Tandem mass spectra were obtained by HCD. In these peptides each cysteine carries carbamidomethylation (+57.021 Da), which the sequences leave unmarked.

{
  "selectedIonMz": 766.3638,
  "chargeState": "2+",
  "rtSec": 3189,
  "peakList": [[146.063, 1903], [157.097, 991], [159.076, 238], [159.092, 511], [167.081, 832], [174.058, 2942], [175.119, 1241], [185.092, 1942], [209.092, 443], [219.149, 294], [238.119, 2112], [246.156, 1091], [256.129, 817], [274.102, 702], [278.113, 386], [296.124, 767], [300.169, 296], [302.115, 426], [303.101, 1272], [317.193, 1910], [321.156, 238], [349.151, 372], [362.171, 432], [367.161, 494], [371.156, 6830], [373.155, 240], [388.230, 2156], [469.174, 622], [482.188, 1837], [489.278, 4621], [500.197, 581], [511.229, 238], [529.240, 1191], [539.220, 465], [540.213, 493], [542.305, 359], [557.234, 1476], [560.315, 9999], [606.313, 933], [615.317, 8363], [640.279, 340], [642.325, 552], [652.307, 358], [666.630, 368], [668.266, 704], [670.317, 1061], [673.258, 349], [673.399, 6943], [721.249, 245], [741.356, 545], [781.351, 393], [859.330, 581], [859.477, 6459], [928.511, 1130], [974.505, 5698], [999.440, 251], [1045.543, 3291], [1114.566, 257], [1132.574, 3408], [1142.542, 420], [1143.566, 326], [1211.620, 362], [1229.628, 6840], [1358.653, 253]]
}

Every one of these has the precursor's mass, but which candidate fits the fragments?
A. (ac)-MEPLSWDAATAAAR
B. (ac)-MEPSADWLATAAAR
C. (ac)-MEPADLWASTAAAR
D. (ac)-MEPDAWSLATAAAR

B, sequence (ac)-MEPSADWLATAAAR.

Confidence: almost certain
Peaks accounted for: 560.315 is y6 | 615.317 is y12^2 | 673.399 is y7 | 1229.628 is y12 | 371.156 is int PSAD | 859.477 is y8 | 974.505 is y9 | 489.278 is y5 | 1132.574 is y11 | 1045.543 is y10 | 174.058 is b1 | 388.230 is y4 | 238.119 is int PSA-H2O | 185.092 is int PS | 317.193 is y3 | 146.063 is a1 | 557.234 is int PSADW | 303.101 is b2 | 175.119 is y1 | 246.156 is y2 | 670.317 is int PSADWL | 157.097 is int PS-CO | 606.313 is y12-H2O^2 | 167.081 is int PS-H2O | 256.129 is int PSA | 274.102 is int SAD | 469.174 is b4-H2O | 859.330 is b7 | 159.092 is imm W | 540.213 is b5-H2O | 302.115 is int DW | 1211.620 is y12-H2O | 542.305 is y6-H2O | 300.169 is y3-NH3 | 1114.566 is y11-H2O | 159.076 is int SA